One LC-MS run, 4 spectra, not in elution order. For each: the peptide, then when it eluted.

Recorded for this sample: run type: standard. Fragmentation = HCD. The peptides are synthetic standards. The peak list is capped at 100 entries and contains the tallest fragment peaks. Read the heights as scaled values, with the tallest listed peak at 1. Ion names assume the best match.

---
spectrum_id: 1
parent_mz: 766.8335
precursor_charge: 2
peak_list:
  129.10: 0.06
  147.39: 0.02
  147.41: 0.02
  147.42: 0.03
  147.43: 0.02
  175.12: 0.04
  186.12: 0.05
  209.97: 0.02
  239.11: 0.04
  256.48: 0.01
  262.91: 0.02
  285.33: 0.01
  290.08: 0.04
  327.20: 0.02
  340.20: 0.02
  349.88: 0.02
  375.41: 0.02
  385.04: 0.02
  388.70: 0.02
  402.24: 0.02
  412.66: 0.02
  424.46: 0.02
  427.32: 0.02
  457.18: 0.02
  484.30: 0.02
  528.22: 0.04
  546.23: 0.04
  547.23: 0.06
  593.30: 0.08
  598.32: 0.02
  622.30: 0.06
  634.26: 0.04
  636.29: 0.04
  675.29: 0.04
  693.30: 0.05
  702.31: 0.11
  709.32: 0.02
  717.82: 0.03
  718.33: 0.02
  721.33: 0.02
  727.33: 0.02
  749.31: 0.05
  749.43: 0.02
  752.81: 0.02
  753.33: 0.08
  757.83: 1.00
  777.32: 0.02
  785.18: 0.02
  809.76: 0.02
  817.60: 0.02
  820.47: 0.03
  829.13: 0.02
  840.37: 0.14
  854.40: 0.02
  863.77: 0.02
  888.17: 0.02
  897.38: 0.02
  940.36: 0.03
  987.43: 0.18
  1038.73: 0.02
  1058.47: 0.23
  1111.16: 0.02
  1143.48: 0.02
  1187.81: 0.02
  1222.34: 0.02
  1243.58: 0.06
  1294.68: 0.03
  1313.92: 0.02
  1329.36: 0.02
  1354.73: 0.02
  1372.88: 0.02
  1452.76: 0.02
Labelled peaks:
| m/z | ion |
|---|---|
| 175.12 | y1 |
| 186.12 | int GK |
| 290.08 | b2 |
| 457.18 | b4-H2O |
| 528.22 | b5-H2O |
| 546.23 | b5 |
| 593.30 | y5 |
| 622.30 | y11²⁺ |
| 675.29 | b6-H2O |
| 693.30 | b6 |
| 702.31 | y12²⁺ |
| 753.33 | y6 |
| 757.83 | prec-H2O²⁺ |
| 840.37 | y7 |
| 940.36 | b8 |
| 987.43 | y8 |
| 1058.47 | y9 |
| 1243.58 | y11 |
Match: EC(+57.02)GKAFSC(+57.02)PSSFR, 99%
Recorded at 24.9 min

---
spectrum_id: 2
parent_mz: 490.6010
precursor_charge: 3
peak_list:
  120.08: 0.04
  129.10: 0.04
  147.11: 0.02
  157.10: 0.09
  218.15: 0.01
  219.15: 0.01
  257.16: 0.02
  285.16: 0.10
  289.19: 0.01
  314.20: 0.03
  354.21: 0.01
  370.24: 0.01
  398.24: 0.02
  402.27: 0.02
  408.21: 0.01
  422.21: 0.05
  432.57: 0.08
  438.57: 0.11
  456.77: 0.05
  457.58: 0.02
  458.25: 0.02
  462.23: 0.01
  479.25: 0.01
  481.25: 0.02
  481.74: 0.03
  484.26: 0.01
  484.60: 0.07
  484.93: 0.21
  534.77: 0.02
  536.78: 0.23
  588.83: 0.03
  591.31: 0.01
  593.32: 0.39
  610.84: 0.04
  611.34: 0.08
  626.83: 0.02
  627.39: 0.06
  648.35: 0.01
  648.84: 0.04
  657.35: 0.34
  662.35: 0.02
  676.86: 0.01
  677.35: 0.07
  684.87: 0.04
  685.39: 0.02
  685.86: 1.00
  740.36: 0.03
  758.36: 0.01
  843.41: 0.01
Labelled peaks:
| m/z | ion |
|---|---|
| 129.10 | a2 |
| 147.11 | y1 |
| 157.10 | b2 |
| 218.15 | y2 |
| 257.16 | a3 |
| 285.16 | b3 |
| 289.19 | y3 |
| 314.20 | y6²⁺ |
| 370.24 | a4 |
| 398.24 | b4 |
| 402.27 | y4 |
| 422.21 | b7²⁺ |
| 438.57 | y11³⁺ |
| 456.77 | y8²⁺ |
| 457.58 | y12³⁺ |
| 462.23 | b8-NH3²⁺ |
| 484.60 | prec-H2O³⁺ |
| 484.93 | prec-NH3³⁺ |
| 534.77 | b9²⁺ |
| 536.78 | y9²⁺ |
| 591.31 | b10²⁺ |
| 593.32 | y10²⁺ |
| 626.83 | b11²⁺ |
| 627.39 | y6 |
| 648.35 | y11-H2O²⁺ |
| 648.84 | y11-NH3²⁺ |
| 657.35 | y11²⁺ |
| 676.86 | y12-H2O²⁺ |
| 677.35 | y12-NH3²⁺ |
| 685.86 | y12²⁺ |
| 843.41 | b7 |
Match: VGQLC(+57.02)REPQLAAK, 99%
Recorded at 23.1 min

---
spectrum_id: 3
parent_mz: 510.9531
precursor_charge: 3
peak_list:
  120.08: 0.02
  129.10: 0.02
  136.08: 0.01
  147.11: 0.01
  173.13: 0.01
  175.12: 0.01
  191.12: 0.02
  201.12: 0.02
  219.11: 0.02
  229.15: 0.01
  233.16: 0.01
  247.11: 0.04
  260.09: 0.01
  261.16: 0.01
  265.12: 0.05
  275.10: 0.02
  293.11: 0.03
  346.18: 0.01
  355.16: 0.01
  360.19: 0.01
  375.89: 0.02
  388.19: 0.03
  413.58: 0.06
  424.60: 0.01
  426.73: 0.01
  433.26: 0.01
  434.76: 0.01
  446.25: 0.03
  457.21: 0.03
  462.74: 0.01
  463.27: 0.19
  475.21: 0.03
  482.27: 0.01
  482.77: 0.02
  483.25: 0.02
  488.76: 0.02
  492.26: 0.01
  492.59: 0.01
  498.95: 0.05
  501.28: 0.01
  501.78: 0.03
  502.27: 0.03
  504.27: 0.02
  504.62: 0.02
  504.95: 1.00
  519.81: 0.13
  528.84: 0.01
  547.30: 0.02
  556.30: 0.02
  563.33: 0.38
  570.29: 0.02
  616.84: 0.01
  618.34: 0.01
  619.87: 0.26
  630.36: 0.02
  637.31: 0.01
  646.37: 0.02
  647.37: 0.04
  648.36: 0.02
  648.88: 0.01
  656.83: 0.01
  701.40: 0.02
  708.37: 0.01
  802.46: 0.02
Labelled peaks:
| m/z | ion |
|---|---|
| 136.08 | Y immonium |
| 173.13 | int LS-CO |
| 175.12 | y1 |
| 201.12 | int LS |
| 265.12 | a2 |
| 275.10 | b2-H2O |
| 293.11 | b2 |
| 375.89 | y10³⁺ |
| 388.19 | b3-H2O |
| 413.58 | y11³⁺ |
| 434.76 | y7²⁺ |
| 463.27 | y8²⁺ |
| 504.95 | prec-H2O³⁺ |
| 519.81 | y9²⁺ |
| 556.30 | y4 |
| 563.33 | y10²⁺ |
| 619.87 | y11²⁺ |
| 701.40 | y12²⁺ |
Match: EYLSLGALKMHIR, 99%
Recorded at 40.4 min

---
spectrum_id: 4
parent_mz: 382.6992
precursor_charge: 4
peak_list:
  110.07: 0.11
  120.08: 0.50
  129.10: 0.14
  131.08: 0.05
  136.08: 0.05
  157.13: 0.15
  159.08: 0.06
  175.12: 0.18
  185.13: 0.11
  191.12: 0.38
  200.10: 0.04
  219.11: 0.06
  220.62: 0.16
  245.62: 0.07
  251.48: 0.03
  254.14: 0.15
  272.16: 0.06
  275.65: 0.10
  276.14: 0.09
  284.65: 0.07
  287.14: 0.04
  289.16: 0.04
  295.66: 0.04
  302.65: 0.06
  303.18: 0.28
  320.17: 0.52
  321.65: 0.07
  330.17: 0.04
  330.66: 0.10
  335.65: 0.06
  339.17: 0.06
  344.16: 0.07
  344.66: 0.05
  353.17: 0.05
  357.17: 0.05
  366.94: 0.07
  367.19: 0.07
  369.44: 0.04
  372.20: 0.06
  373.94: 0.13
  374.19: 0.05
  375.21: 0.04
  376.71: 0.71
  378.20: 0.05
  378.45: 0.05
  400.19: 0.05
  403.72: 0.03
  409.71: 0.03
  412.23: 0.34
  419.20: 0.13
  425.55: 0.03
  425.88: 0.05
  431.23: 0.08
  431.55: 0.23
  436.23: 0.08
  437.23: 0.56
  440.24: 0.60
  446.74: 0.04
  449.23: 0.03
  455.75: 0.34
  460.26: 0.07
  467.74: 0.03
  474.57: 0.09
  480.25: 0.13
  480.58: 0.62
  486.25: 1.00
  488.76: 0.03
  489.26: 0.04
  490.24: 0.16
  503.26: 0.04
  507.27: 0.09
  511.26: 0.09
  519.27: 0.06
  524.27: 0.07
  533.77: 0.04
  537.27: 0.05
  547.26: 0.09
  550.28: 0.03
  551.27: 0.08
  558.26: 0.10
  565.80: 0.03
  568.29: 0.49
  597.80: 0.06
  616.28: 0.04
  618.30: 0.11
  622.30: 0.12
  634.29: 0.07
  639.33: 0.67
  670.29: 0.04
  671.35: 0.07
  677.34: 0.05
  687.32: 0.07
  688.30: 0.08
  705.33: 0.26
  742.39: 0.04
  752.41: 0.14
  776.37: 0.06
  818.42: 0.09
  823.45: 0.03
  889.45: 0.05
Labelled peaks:
| m/z | ion |
|---|---|
| 110.07 | H immonium |
| 120.08 | F immonium |
| 131.08 | int SA-CO |
| 157.13 | int AL-CO |
| 159.08 | int SA |
| 175.12 | y1 |
| 185.13 | int AL |
| 191.12 | a2 |
| 200.10 | int AQ |
| 219.11 | b2 |
| 220.62 | y3²⁺ |
| 245.62 | b4²⁺ |
| 251.48 | y6³⁺ |
| 272.16 | int SAL |
| 276.14 | y4-NH3²⁺ |
| 284.65 | y4²⁺ |
| 303.18 | y2 |
| 320.17 | y5²⁺ |
| 344.16 | b6-H2O²⁺ |
| 344.66 | b6-NH3²⁺ |
| 353.17 | b6²⁺ |
| 375.21 | b3 |
| 376.71 | y6²⁺ |
| 378.20 | prec-H2O⁴⁺ |
| 378.45 | prec-NH3⁴⁺ |
| 400.19 | int RDQ |
| 403.72 | y7-NH3²⁺ |
| 412.23 | y7²⁺ |
| 419.20 | int FRD |
| 436.23 | b8-H2O²⁺ |
| 437.23 | y11³⁺ |
| 440.24 | y3 |
| 446.74 | y8-H2O²⁺ |
| 455.75 | y8²⁺ |
| 486.25 | y12³⁺ |
| 490.24 | b4 |
| 511.26 | y9-NH3²⁺ |
| 547.26 | int FRDQ |
| 550.28 | y4-H2O |
| 551.27 | y4-NH3 |
| 568.29 | y4 |
| 618.30 | b5 |
| 622.30 | y5-NH3 |
| 639.33 | y5 |
| 677.34 | b12²⁺ |
| 687.32 | b6-H2O |
| 688.30 | b6-NH3 |
| 705.33 | b6 |
| 752.41 | y6 |
| 776.37 | b7 |
| 823.45 | y7 |
| 889.45 | b8 |
Match: AFRDQSALAQHQR, 99%
Recorded at 16.1 min